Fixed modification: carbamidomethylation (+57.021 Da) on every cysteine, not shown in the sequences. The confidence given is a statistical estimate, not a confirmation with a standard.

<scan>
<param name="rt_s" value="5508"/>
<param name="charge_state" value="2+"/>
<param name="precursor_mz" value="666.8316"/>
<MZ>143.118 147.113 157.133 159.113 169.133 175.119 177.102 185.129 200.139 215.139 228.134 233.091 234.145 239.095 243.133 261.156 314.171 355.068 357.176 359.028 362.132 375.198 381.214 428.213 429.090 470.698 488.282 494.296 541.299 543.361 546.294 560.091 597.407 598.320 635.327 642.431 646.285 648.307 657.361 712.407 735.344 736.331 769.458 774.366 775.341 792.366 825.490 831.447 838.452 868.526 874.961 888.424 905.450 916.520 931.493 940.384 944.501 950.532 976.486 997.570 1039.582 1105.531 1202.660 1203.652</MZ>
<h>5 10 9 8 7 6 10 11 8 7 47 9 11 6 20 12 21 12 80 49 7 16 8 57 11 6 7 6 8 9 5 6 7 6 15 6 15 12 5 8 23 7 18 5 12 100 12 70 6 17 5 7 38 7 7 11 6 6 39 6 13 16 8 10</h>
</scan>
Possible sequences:
#1 (carb)-ALEALGSCLNNK [confident]
Modifications: carbamylation on the N-terminus | Calculated monoisotopic mass: 1331.6504 Da | Share of listed intensity explained: 56% | Backbone bonds with an ion: 10 of 11 | Protein's organism: Homo sapiens
Fragment assignments: 147.11 y1; 157.13 AL-CO internal; 185.13 AL internal; 200.14 a2; 215.14 LE-CO internal; 228.13 b2; 243.13 LE internal; 261.16 y2; 314.17 LEA internal; 357.18 b3; 375.20 y3; 428.21 b4; 488.28 y4; 541.30 b5; 598.32 b6; 648.31 y5; 735.34 y6; 775.34 y7-NH3; 792.37 y7; 888.42 y8-NH3; 905.45 y8; 976.49 y9; 1105.53 y10

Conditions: Organism(s): Homo sapiens. The sample: strain: NB4; material: cells; medium: RPMI-1640; method: label-free nanoLC-MS/MS, Q Exactive, Top10 HCD. Spectra were acquired by HCD fragmentation.